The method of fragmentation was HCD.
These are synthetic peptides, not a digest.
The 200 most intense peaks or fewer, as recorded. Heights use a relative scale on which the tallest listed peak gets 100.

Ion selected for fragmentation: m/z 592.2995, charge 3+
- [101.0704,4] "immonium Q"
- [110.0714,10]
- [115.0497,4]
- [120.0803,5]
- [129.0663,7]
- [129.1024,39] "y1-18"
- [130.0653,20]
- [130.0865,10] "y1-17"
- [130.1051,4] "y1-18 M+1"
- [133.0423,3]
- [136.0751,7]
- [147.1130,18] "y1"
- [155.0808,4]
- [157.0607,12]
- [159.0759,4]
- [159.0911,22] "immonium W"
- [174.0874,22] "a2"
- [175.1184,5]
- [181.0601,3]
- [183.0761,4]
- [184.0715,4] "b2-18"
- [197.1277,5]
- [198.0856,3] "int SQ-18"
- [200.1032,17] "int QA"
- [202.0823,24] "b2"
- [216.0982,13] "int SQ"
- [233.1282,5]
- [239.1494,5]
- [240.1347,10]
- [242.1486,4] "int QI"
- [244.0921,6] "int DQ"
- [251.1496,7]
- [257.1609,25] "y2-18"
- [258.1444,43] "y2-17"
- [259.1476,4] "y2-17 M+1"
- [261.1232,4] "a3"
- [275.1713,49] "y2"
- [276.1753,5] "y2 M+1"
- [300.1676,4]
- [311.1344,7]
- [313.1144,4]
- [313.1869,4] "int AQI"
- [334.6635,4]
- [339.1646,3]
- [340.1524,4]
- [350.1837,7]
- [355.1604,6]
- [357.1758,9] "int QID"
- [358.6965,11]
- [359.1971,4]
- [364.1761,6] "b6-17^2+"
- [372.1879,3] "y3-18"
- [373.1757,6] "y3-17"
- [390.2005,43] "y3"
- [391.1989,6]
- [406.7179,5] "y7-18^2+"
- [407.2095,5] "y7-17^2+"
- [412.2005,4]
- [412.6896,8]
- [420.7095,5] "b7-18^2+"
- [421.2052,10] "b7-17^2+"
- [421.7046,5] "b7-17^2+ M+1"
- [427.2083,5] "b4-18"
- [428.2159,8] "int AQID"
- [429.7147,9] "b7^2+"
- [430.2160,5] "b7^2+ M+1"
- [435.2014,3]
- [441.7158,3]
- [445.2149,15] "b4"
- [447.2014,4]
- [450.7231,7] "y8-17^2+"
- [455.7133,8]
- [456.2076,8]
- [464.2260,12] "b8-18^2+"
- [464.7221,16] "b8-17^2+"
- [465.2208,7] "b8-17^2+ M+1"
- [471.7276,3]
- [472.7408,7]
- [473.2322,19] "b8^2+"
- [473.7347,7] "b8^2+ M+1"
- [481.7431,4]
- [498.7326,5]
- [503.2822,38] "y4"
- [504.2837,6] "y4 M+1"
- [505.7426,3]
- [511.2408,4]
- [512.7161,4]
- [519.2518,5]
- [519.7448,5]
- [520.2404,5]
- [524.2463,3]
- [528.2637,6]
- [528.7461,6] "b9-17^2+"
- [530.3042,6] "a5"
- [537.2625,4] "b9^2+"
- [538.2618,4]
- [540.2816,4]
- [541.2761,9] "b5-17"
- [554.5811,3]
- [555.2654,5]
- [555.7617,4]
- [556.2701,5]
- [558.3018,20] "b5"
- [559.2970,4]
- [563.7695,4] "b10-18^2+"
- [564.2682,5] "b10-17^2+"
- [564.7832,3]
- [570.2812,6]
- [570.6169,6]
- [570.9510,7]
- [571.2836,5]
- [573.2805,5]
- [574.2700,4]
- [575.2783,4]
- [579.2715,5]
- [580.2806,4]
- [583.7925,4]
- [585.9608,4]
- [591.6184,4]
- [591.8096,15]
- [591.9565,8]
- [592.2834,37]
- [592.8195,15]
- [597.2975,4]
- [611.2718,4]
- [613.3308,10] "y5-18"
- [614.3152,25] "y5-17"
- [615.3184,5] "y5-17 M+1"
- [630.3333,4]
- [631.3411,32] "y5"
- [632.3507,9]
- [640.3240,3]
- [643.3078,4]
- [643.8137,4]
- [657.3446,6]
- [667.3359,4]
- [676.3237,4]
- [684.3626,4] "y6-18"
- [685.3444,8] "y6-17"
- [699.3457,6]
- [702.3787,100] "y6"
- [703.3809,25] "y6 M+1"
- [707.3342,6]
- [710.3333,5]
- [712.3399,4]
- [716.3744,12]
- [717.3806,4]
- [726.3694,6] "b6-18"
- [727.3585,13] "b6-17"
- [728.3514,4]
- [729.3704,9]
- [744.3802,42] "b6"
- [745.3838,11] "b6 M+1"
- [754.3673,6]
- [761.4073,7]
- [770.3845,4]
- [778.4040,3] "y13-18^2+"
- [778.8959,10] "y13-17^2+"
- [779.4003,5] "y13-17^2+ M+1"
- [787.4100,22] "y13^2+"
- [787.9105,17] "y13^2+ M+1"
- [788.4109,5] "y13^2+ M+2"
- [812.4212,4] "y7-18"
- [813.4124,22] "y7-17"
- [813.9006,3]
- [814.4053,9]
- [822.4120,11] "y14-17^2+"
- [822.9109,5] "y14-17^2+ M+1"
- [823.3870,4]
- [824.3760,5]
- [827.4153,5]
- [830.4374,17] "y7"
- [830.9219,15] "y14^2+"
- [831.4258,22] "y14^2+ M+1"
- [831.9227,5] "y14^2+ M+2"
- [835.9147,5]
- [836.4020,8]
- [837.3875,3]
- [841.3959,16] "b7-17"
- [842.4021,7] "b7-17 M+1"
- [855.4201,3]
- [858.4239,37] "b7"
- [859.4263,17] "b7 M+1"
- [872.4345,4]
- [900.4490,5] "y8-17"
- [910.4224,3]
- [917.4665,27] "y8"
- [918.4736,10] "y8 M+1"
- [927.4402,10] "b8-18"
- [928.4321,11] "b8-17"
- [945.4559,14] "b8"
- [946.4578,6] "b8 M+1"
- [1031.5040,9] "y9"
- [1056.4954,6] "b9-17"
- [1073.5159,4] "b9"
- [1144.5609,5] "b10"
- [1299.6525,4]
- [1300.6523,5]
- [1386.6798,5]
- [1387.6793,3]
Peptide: NSSRLWNSQAQIDQK 99%
Chemical formula: C74H119N25O26
Mass error: +0.5 ppm
Explained intensity: 67%
Neutral mass: 1773.877 Da
Order not fixed by the main ion series: S3-R4